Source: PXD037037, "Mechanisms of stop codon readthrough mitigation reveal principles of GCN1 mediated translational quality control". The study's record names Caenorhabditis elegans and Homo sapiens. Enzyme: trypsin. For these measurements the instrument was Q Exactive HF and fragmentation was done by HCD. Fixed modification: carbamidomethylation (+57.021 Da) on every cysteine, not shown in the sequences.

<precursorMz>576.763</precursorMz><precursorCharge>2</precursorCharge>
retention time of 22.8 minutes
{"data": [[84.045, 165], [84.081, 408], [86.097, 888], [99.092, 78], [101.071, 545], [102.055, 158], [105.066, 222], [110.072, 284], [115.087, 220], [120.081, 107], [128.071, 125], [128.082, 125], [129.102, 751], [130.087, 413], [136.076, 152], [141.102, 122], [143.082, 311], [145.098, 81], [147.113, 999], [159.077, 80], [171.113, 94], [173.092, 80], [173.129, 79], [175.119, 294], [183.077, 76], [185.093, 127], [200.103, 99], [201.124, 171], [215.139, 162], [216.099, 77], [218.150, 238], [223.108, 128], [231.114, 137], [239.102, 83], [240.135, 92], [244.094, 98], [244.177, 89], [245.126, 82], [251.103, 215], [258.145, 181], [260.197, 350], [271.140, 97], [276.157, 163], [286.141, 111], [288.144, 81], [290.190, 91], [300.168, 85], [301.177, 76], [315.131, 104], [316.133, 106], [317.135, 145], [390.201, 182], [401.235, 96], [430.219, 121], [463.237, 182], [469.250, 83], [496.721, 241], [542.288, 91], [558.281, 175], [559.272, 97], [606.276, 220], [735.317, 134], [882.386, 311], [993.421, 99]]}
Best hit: AAQFESEGGEK 99%
Monoisotopic mass: 1151.5095 Da | Intensity explained: 47% | Bonds covered: 7 of 10 | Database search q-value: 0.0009 | Protein: Histone deacetylase 1 (hda-1, O17695) | Protein positions: 446-456 | Species: Caenorhabditis elegans | Residues the ladder does not order: S6-E7
Marked peaks:
| m/z | ion |
|---|---|
| 84.045 | E-H2O immonium |
| 84.081 | K-NH3 immonium |
| 101.071 | Q immonium |
| 102.055 | E immonium |
| 115.087 | a2 |
| 120.081 | F immonium |
| 129.102 | y1-H2O |
| 130.087 | y1-NH3 |
| 143.082 | b2 |
| 147.113 | y1 |
| 244.094 | internal EGG |
| 258.145 | y2-H2O |
| 271.140 | b3 |
| 276.157 | y2 |
| 390.201 | y4 |
| 496.721 | y9-H2O++ |
| 606.276 | y6 |
| 735.317 | y7 |
| 882.386 | y8 |
| 993.421 | y9-NH3 |